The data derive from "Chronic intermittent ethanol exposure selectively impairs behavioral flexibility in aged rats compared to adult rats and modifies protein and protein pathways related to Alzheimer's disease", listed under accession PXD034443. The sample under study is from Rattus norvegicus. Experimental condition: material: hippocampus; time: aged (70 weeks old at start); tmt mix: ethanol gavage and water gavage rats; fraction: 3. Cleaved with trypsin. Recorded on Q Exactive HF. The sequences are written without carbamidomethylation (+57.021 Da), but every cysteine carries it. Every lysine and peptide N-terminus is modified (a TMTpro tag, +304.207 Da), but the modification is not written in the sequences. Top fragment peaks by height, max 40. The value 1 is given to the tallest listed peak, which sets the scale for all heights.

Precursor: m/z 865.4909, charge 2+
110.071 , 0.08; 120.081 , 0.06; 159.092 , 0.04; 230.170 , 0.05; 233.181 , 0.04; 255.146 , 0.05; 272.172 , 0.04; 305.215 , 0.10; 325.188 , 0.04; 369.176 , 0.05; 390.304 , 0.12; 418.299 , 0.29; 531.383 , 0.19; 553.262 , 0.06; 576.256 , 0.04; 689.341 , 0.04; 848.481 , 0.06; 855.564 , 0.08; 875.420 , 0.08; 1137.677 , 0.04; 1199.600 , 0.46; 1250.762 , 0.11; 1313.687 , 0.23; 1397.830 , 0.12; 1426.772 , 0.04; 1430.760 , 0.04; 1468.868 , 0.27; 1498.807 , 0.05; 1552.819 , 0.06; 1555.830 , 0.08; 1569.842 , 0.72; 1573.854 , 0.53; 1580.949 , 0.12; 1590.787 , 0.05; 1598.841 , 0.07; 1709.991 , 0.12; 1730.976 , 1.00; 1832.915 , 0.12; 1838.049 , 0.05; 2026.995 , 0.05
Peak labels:
272.17 y2 +PR
576.26 y5 +GSC
689.34 y6 +L
875.42 y7 +W
1199.60 y10 +PNI
418.30 b1 +I
531.38 b2 +L
855.56 b5 +PNI
255.15 y2-NH3
390.30 a1
325.19 int. LPN
159.09 imm W
305.22 whole tag
Rank 1: ILPNIWLGSCPR - 99%
Formula: C73[13C]7H129N19[15N]2O19S | Explained intensity: 27% | Bonds covered: 6 of 11 | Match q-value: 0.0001 | From protein: Laforin (Epm2a, Q91XQ2) | Precursor neutral mass: 1728.967 Da | Stretches of unproven order: P3-I5, G8-C10, P11-R12